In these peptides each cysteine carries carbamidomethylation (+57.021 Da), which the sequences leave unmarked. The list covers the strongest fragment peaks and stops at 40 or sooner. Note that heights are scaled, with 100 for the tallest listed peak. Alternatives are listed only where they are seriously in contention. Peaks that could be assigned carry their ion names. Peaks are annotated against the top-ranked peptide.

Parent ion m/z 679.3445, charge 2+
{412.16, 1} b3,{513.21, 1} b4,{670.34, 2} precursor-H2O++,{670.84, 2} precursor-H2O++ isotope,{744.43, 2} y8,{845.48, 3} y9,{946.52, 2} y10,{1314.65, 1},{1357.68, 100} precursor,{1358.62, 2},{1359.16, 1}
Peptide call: QD(-18.01)WTTGTLALGGR (doubtful)
Precursor neutral mass: 1356.674 Da

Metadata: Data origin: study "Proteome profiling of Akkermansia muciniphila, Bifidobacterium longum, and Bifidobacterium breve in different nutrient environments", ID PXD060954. Taxon: Akkermansia muciniphila ATCC BAA-835. Conditions of this sample: strain: ATCC BAA-835; treatment: monoculture; medium: BHI base medium; material: cell pellet; time: 24 h. Digestion of the proteins employed trypsin. Instrument of acquisition: timsTOF Pro.